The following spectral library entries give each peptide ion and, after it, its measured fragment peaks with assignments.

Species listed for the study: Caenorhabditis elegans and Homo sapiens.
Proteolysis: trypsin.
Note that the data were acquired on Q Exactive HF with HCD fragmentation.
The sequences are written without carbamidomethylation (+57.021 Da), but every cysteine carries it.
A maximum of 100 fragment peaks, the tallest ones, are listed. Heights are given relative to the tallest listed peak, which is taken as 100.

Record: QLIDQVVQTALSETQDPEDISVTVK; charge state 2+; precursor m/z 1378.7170
m/z 197.129 (I=6)
m/z 212.103 (I=15)
m/z 214.155 (I=13) <a2>
m/z 224.139 (I=5) <b2-H2O>
m/z 228.134 (I=9) <internal QV>
m/z 229.118 (I=7) <internal ID>
m/z 242.150 (I=18) <b2>
m/z 244.093 (I=20) <internal DQ>
m/z 246.181 (I=7) <y2>
m/z 297.193 (I=6)
m/z 298.141 (I=5)
m/z 310.213 (I=5)
m/z 325.188 (I=5)
m/z 327.203 (I=5) <internal QVV>
m/z 338.208 (I=15) <b3-NH3>
m/z 339.166 (I=5)
m/z 341.218 (I=5)
m/z 342.130 (I=15) <internal DPE>
m/z 343.162 (I=17) <internal DQV>
m/z 347.229 (I=27) <y3>
m/z 355.235 (I=14) <b3>
m/z 357.177 (I=20) <internal IDQ>
m/z 369.213 (I=5)
m/z 397.209 (I=5)
m/z 436.231 (I=5)
m/z 442.230 (I=8) <internal DQVV>
m/z 446.298 (I=11) <y4>
m/z 452.252 (I=12) <b4-H2O>
m/z 453.236 (I=16) <b4-NH3>
m/z 455.215 (I=8) <internal PEDI>
m/z 456.246 (I=8) <internal IDQV>
m/z 457.157 (I=4) <internal DPED>
m/z 470.262 (I=19) <b4>
m/z 483.166 (I=14)
m/z 485.236 (I=7)
m/z 487.290 (I=6)
m/z 533.330 (I=39) <y5>
m/z 542.240 (I=5)
m/z 555.314 (I=5)
m/z 567.278 (I=5)
m/z 568.260 (I=7)
m/z 569.336 (I=7)
m/z 580.311 (I=11) <b5-H2O>
m/z 581.294 (I=31) <b5-NH3>
m/z 584.305 (I=10)
m/z 596.248 (I=14)
m/z 598.322 (I=14) <b5>
m/z 623.298 (I=5)
m/z 646.415 (I=25) <y6>
m/z 652.372 (I=10)
m/z 669.398 (I=7) <a6>
m/z 679.378 (I=12) <b6-H2O>
m/z 680.363 (I=45) <b6-NH3>
m/z 683.375 (I=8)
m/z 697.390 (I=19) <b6>
m/z 705.315 (I=12)
m/z 719.421 (I=28)
m/z 724.353 (I=8)
m/z 733.309 (I=27)
m/z 742.369 (I=4)
m/z 761.443 (I=12) <y7>
m/z 778.452 (I=6) <b7-H2O>
m/z 779.434 (I=11) <b7-NH3>
m/z 796.458 (I=11) <b7>
m/z 846.384 (I=9)
m/z 924.520 (I=5) <b8>
m/z 945.387 (I=6)
m/z 969.531 (I=5) <y9-H2O>
m/z 987.537 (I=100) <y9>
m/z 990.528 (I=5)
m/z 1007.550 (I=5) <b9-H2O>
m/z 1008.544 (I=5) <b9-NH3>
m/z 1015.419 (I=6)
m/z 1044.584 (I=21)
m/z 1072.531 (I=5)
m/z 1078.592 (I=6) <b10-H2O>
m/z 1102.568 (I=16) <y10>
m/z 1230.612 (I=7) <y11>
m/z 1260.504 (I=6)
m/z 1331.661 (I=19) <y12>
m/z 1369.696 (I=4)
m/z 1370.167 (I=5)
m/z 1425.784 (I=17)
m/z 1460.714 (I=12) <y13>
m/z 1496.829 (I=10)
m/z 1547.745 (I=31) <y14>
m/z 1625.863 (I=5)
m/z 1660.829 (I=19) <y15>
m/z 1712.759 (I=6)
m/z 1713.790 (I=6)
m/z 1731.865 (I=17) <y16>
m/z 1811.951 (I=11)
m/z 1812.927 (I=7)
m/z 1832.921 (I=19) <y17>
m/z 1833.901 (I=12)
m/z 1926.973 (I=5)
m/z 1943.950 (I=14) <y18-NH3>
m/z 1960.971 (I=11) <y18>
m/z 2024.018 (I=34)
m/z 2060.039 (I=18) <y19>
Reliability: very high, 99%

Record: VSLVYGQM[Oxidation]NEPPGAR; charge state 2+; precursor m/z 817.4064
m/z 120.081 (I=3)
m/z 129.102 (I=3)
m/z 130.168 (I=2)
m/z 136.076 (I=11) <imm. Y>
m/z 147.113 (I=3)
m/z 158.093 (I=2) <y1-NH3>
m/z 159.112 (I=3) <a2>
m/z 169.097 (I=4) <b2-H2O>
m/z 173.128 (I=3) <internal SL-CO>
m/z 175.119 (I=11) <y1>
m/z 185.165 (I=10) <internal LV-CO>
m/z 186.087 (I=3) <internal GQ>
m/z 187.108 (I=11) <b2>
m/z 201.123 (I=9) <internal SL>
m/z 210.046 (I=3)
m/z 210.066 (I=2)
m/z 213.160 (I=6) <internal LV>
m/z 221.093 (I=2) <internal YG>
m/z 235.144 (I=7) <internal VY-CO>
m/z 244.092 (I=2) <internal NE>
m/z 246.156 (I=3) <y2>
m/z 254.185 (I=2)
m/z 255.171 (I=3)
m/z 258.145 (I=2)
m/z 263.139 (I=6) <internal VY>
m/z 272.125 (I=2)
m/z 272.195 (I=2) <a3>
m/z 276.154 (I=2)
m/z 282.145 (I=3)
m/z 282.181 (I=78) <b3-H2O>
m/z 295.144 (I=2)
m/z 300.153 (I=2)
m/z 300.192 (I=41) <b3>
m/z 303.177 (I=4) <y3>
m/z 311.137 (I=2)
m/z 320.163 (I=1) <internal VYG>
m/z 323.137 (I=3)
m/z 327.167 (I=2)
m/z 332.157 (I=3)
m/z 333.122 (I=2) <internal GQM[Oxidation]>
m/z 340.197 (I=2)
m/z 341.182 (I=2)
m/z 349.149 (I=7) <internal YGQ>
m/z 353.254 (I=2)
m/z 354.237 (I=2)
m/z 371.266 (I=14) <a4>
m/z 376.222 (I=2) <internal LVY>
m/z 383.204 (I=2) <y4-NH3>
m/z 391.128 (I=2) <internal M[Oxidation]NE>
m/z 398.206 (I=2)
m/z 399.261 (I=10) <b4>
m/z 400.229 (I=15) <y4>
m/z 418.233 (I=3)
m/z 431.231 (I=1)
m/z 437.251 (I=3)
m/z 444.207 (I=1) <y8++>
m/z 445.244 (I=4)
m/z 463.251 (I=4)
m/z 479.275 (I=3)
m/z 480.257 (I=8) <y5-NH3>
m/z 486.212 (I=1)
m/z 495.261 (I=2)
m/z 496.184 (I=2) <internal YGQM[Oxidation]>
m/z 497.283 (I=100) <y5>
m/z 497.344 (I=2)
m/z 497.370 (I=2)
m/z 499.228 (I=3) <y9-H2O++>
m/z 502.265 (I=2)
m/z 508.234 (I=3) <y9++>
m/z 517.302 (I=2)
m/z 528.232 (I=2) <y10-NH3++>
m/z 534.329 (I=2)
m/z 576.209 (I=3)
m/z 608.316 (I=2) <y6-H2O>
m/z 609.274 (I=2) <y11-H2O++>
m/z 609.765 (I=3) <y11-NH3++>
m/z 618.280 (I=4) <y11++>
m/z 626.326 (I=6) <y6>
m/z 675.272 (I=1)
m/z 722.246 (I=3)
m/z 739.276 (I=3)
m/z 740.372 (I=11) <y7>
m/z 823.402 (I=7) <y8-CH4SO>
m/z 887.401 (I=9) <y8>
m/z 888.392 (I=2)
m/z 934.435 (I=1)
m/z 951.469 (I=6) <y9-CH4SO>
m/z 981.457 (I=2)
m/z 991.475 (I=2)
m/z 1008.487 (I=37) <b9>
m/z 1015.454 (I=5) <y9>
m/z 1055.457 (I=3) <y10-NH3>
m/z 1072.484 (I=32) <y10>
m/z 1100.529 (I=2)
m/z 1154.526 (I=3)
m/z 1171.550 (I=45) <y11-CH4SO>
m/z 1218.537 (I=3)
m/z 1235.549 (I=32) <y11>
m/z 1270.626 (I=8) <y12-CH4SO>
m/z 1334.615 (I=7) <y12>
Reliability: very high, 99%

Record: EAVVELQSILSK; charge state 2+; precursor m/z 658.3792
m/z 101.072 (I=11) <imm. Q>
m/z 102.056 (I=14) <a1>
m/z 110.072 (I=19)
m/z 120.081 (I=34)
m/z 129.066 (I=11)
m/z 129.103 (I=18) <y1-H2O>
m/z 130.087 (I=11) <y1-NH3>
m/z 136.076 (I=15)
m/z 143.118 (I=6) <internal AV-CO>
m/z 147.077 (I=4)
m/z 147.113 (I=23) <y1>
m/z 155.082 (I=12)
m/z 159.077 (I=3)
m/z 159.092 (I=4)
m/z 169.061 (I=3)
m/z 171.113 (I=5) <internal AV>
m/z 171.149 (I=22) <internal VV-CO>
m/z 173.092 (I=40) <a2>
m/z 173.128 (I=24) <internal SI-CO>
m/z 175.119 (I=13)
m/z 183.077 (I=22) <b2-H2O>
m/z 183.113 (I=7) <internal SI-H2O>
m/z 185.165 (I=4)
m/z 186.088 (I=10)
m/z 187.108 (I=4)
m/z 197.129 (I=5)
m/z 199.109 (I=4)
m/z 199.145 (I=11) <internal VV>
m/z 199.180 (I=4)
m/z 201.087 (I=100) <b2>
m/z 201.122 (I=31) <internal SI>
m/z 211.108 (I=4) <internal VE-H2O>
m/z 211.145 (I=3)
m/z 212.103 (I=5)
m/z 213.159 (I=4)
m/z 215.139 (I=5) <internal EL-CO>
m/z 216.098 (I=4) <internal QS>
m/z 216.136 (I=5) <y2-H2O>
m/z 225.124 (I=5) <internal EL-H2O>
m/z 226.121 (I=4)
m/z 228.134 (I=6)
m/z 229.118 (I=28) <internal VE>
m/z 233.165 (I=10)
m/z 234.145 (I=27) <y2>
m/z 240.098 (I=12)
m/z 242.151 (I=9) <internal LQ>
m/z 243.135 (I=5) <internal EL>
m/z 249.123 (I=4)
m/z 254.150 (I=19)
m/z 258.108 (I=6)
m/z 260.196 (I=4)
m/z 261.158 (I=4)
m/z 262.152 (I=3)
m/z 272.162 (I=5) <a3>
m/z 282.146 (I=19) <b3-H2O>
m/z 282.179 (I=3)
m/z 300.155 (I=34) <b3>
m/z 311.171 (I=8) <internal LQS-H2O>
m/z 312.157 (I=5)
m/z 314.209 (I=4) <internal SIL>
m/z 328.187 (I=6) <internal VVE>
m/z 329.182 (I=9) <internal LQS>
m/z 342.203 (I=6) <internal VEL>
m/z 347.229 (I=25) <y3>
m/z 353.222 (I=10)
m/z 369.140 (I=3)
m/z 371.191 (I=5) <internal ELQ>
m/z 381.214 (I=11) <b4-H2O>
m/z 399.224 (I=4) <b4>
m/z 411.230 (I=3)
m/z 422.203 (I=6)
m/z 424.256 (I=6)
m/z 425.239 (I=4)
m/z 429.195 (I=4)
m/z 440.213 (I=8)
m/z 442.267 (I=4) <internal LQSI>
m/z 458.224 (I=4) <internal ELQS>
m/z 460.311 (I=8) <y4>
m/z 471.294 (I=3)
m/z 510.256 (I=4) <b5-H2O>
m/z 524.307 (I=4)
m/z 525.304 (I=4)
m/z 535.286 (I=4)
m/z 539.281 (I=4)
m/z 547.346 (I=20) <y5>
m/z 553.296 (I=9)
m/z 557.295 (I=5)
m/z 571.312 (I=3)
m/z 620.302 (I=5)
m/z 652.372 (I=4)
m/z 675.404 (I=18) <y6>
m/z 697.306 (I=3)
m/z 706.372 (I=3)
m/z 735.356 (I=5)
m/z 788.489 (I=27) <y7>
m/z 899.518 (I=7) <y8-H2O>
m/z 917.533 (I=40) <y8>
m/z 1002.441 (I=7)
m/z 1016.597 (I=34) <y9>
m/z 1115.672 (I=3) <y10>
Reliability: very high, 99%

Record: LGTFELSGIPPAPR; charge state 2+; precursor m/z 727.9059
m/z 101.072 (I=4)
m/z 102.055 (I=5) <imm. E>
m/z 110.072 (I=9)
m/z 112.113 (I=2)
m/z 115.087 (I=2)
m/z 120.081 (I=25) <imm. F>
m/z 127.087 (I=6)
m/z 129.103 (I=10)
m/z 130.086 (I=5)
m/z 136.076 (I=16)
m/z 141.066 (I=3) <internal GT-H2O>
m/z 141.103 (I=2) <internal PA-CO>
m/z 143.118 (I=5) <a2>
m/z 147.113 (I=11)
m/z 155.082 (I=8)
m/z 157.134 (I=3)
m/z 159.077 (I=5) <internal GT>
m/z 159.092 (I=2)
m/z 169.061 (I=3)
m/z 169.097 (I=3) <internal PA>
m/z 171.113 (I=9) <b2>
m/z 173.129 (I=3) <internal LS-CO>
m/z 175.119 (I=11) <y1>
m/z 183.113 (I=3) <internal LS-H2O>
m/z 183.150 (I=3) <internal IP-CO>
m/z 185.129 (I=3)
m/z 185.165 (I=4)
m/z 187.072 (I=2)
m/z 193.098 (I=3)
m/z 197.129 (I=4)
m/z 199.181 (I=3)
m/z 200.139 (I=4)
m/z 201.124 (I=5) <internal LS>
m/z 210.052 (I=3)
m/z 211.145 (I=4) <internal IP>
m/z 212.141 (I=3)
m/z 215.139 (I=5) <internal EL-CO>
m/z 216.099 (I=4)
m/z 217.137 (I=3)
m/z 221.128 (I=7) <internal TF-CO>
m/z 225.124 (I=2) <internal EL-H2O>
m/z 226.119 (I=5)
m/z 226.155 (I=2)
m/z 228.135 (I=7)
m/z 229.118 (I=2)
m/z 231.114 (I=3) <internal TF-H2O>
m/z 240.135 (I=2) <internal LSG-H2O>
m/z 242.150 (I=2)
m/z 243.134 (I=5) <internal EL>
m/z 244.166 (I=2) <a3>
m/z 249.124 (I=8) <internal TF>
m/z 254.150 (I=10) <b3-H2O>
m/z 255.144 (I=3) <y2-NH3>
m/z 258.145 (I=7) <internal LSG>
m/z 260.198 (I=2)
m/z 266.150 (I=5) <internal PPA>
m/z 270.110 (I=3)
m/z 272.168 (I=15)
m/z 277.118 (I=15) <internal FE>
m/z 288.135 (I=5) <internal GTF-H2O>
m/z 299.173 (I=3)
m/z 306.145 (I=3) <internal GTF>
m/z 360.157 (I=3) <internal TFE-H2O>
m/z 365.186 (I=4)
m/z 373.223 (I=6)
m/z 378.167 (I=4) <internal TFE>
m/z 381.214 (I=3)
m/z 383.191 (I=4)
m/z 390.205 (I=6) <internal FEL>
m/z 391.233 (I=3)
m/z 401.215 (I=2) <b4-H2O>
m/z 417.176 (I=3)
m/z 423.228 (I=2)
m/z 435.187 (I=5) <internal GTFE>
m/z 440.264 (I=7) <y4>
m/z 477.285 (I=4)
m/z 502.269 (I=3)
m/z 503.252 (I=5)
m/z 520.287 (I=19) <y5-NH3>
m/z 530.260 (I=7) <b5-H2O>
m/z 537.315 (I=100) <y5>
m/z 548.273 (I=4) <b5>
m/z 609.295 (I=3)
m/z 616.335 (I=4)
m/z 642.391 (I=3)
m/z 643.379 (I=3)
m/z 650.399 (I=5) <y6>
m/z 674.311 (I=3)
m/z 707.421 (I=24) <y7>
m/z 724.318 (I=2)
m/z 733.419 (I=2)
m/z 734.426 (I=3)
m/z 787.397 (I=4) <b8-H2O>
m/z 794.454 (I=45) <y8>
m/z 907.539 (I=28) <y9>
m/z 931.512 (I=2)
m/z 1018.572 (I=3) <y10-H2O>
m/z 1036.580 (I=18) <y10>
m/z 1183.642 (I=5) <b12>
m/z 1341.695 (I=2)
Reliability: very high, 99%

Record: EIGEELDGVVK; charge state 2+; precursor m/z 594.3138
m/z 84.045 (I=17) <imm. E-H2O>
m/z 84.081 (I=21) <imm. K-NH3>
m/z 86.097 (I=100) <imm. L/I>
m/z 101.071 (I=17)
m/z 102.055 (I=25) <a1>
m/z 104.054 (I=4)
m/z 110.072 (I=27)
m/z 112.087 (I=4)
m/z 115.087 (I=6)
m/z 120.081 (I=34)
m/z 127.087 (I=4)
m/z 129.066 (I=10)
m/z 129.103 (I=34) <y1-H2O>
m/z 130.087 (I=21) <y1-NH3>
m/z 136.076 (I=36)
m/z 140.143 (I=20)
m/z 141.066 (I=6)
m/z 143.081 (I=5)
m/z 143.118 (I=8)
m/z 147.113 (I=33) <y1>
m/z 155.082 (I=7)
m/z 155.118 (I=6)
m/z 157.097 (I=5)
m/z 157.134 (I=5)
m/z 158.093 (I=4)
m/z 158.154 (I=14)
m/z 159.077 (I=10)
m/z 159.092 (I=5)
m/z 159.113 (I=4)
m/z 169.097 (I=4)
m/z 169.133 (I=6)
m/z 171.114 (I=6)
m/z 171.150 (I=5)
m/z 173.092 (I=9)
m/z 173.128 (I=8)
m/z 175.087 (I=4)
m/z 175.119 (I=25)
m/z 183.113 (I=8)
m/z 183.150 (I=9)
m/z 185.129 (I=4)
m/z 185.165 (I=9)
m/z 186.088 (I=4)
m/z 187.072 (I=24)
m/z 187.108 (I=4)
m/z 197.129 (I=30)
m/z 199.144 (I=3)
m/z 199.181 (I=16)
m/z 200.103 (I=4)
m/z 200.140 (I=4)
m/z 201.088 (I=6)
m/z 201.124 (I=9)
m/z 211.144 (I=8)
m/z 212.103 (I=4)
m/z 213.160 (I=7)
m/z 214.155 (I=6)
m/z 215.139 (I=57) <a2>
m/z 219.116 (I=11)
m/z 225.123 (I=11) <b2-H2O>
m/z 226.118 (I=7)
m/z 227.175 (I=7)
m/z 228.174 (I=5)
m/z 229.119 (I=4)
m/z 230.082 (I=8)
m/z 234.145 (I=4)
m/z 242.150 (I=7)
m/z 243.133 (I=6) <b2>
m/z 244.094 (I=4)
m/z 244.131 (I=4)
m/z 246.181 (I=15) <y2>
m/z 249.124 (I=5)
m/z 253.228 (I=15)
m/z 261.157 (I=4)
m/z 263.106 (I=12)
m/z 281.222 (I=7)
m/z 288.203 (I=4)
m/z 297.124 (I=4)
m/z 298.103 (I=7) <internal GEE-H2O>
m/z 311.065 (I=4)
m/z 315.130 (I=4)
m/z 316.113 (I=7) <internal GEE>
m/z 339.059 (I=6)
m/z 339.203 (I=12)
m/z 346.667 (I=4)
m/z 373.219 (I=5)
m/z 375.169 (I=4)
m/z 402.271 (I=10) <y4>
m/z 433.717 (I=6)
m/z 438.270 (I=6)
m/z 517.303 (I=7) <y5>
m/z 569.312 (I=5)
m/z 573.337 (I=5)
m/z 630.385 (I=6) <y6>
m/z 672.411 (I=4)
m/z 698.420 (I=11)
m/z 741.414 (I=4) <y7-H2O>
m/z 759.432 (I=16) <y7>
m/z 888.471 (I=5) <y8>
m/z 941.515 (I=4)
m/z 945.488 (I=14) <y9>
m/z 1001.561 (I=3)
Reliability: very high, 99%